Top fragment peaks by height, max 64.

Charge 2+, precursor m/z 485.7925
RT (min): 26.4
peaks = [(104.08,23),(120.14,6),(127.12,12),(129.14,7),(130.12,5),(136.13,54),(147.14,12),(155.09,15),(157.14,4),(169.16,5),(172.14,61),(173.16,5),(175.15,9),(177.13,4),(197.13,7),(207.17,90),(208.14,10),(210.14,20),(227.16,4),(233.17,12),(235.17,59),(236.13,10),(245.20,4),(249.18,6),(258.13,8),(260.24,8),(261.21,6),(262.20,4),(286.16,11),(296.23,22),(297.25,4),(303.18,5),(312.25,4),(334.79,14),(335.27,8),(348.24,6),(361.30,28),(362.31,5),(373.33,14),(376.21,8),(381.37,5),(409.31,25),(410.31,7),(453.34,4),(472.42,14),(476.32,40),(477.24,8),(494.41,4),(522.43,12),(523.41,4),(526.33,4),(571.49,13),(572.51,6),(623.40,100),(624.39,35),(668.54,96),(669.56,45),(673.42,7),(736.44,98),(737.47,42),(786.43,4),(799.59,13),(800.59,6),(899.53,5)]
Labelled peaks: 104.08 (imm. M) | 129.14 (y1-18) | 147.14 (y1) | 155.09 (b2-17) | 172.14 (b2) | 260.24 (y2) | 286.16 (b3-17) | 303.18 (b3) | 334.79 (y6^2+) | 373.33 (y3) | 472.42 (y4) | 476.32 (precursor-18^2+) | 571.49 (y5) | 572.51 (y5 13C) | 668.54 (y6) | 669.56 (y6 13C) | 799.59 (y7) | 800.59 (y7 13C)
Ranking:
* GNMPVVLLK	0.99
Modifications: none
Chemical formula: C44H79N11O11S
Monoisotopic mass: 969.5681 Da
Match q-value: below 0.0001
Source protein: Thermosome (Nmar_1792, A9A3Y8)
Precursor neutral mass: 969.570 Da

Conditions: The sample originates from Nitrosopumilus maritimus SCM1. Recorded for this sample: strain: SCM1; material: whole cells; medium: trace metal clean medium with 1 mM ammonia. Protein digestion was performed with trypsin. Instrument | Orbitrap Fusion. Fragment m/z values are accurate only to about 0.5.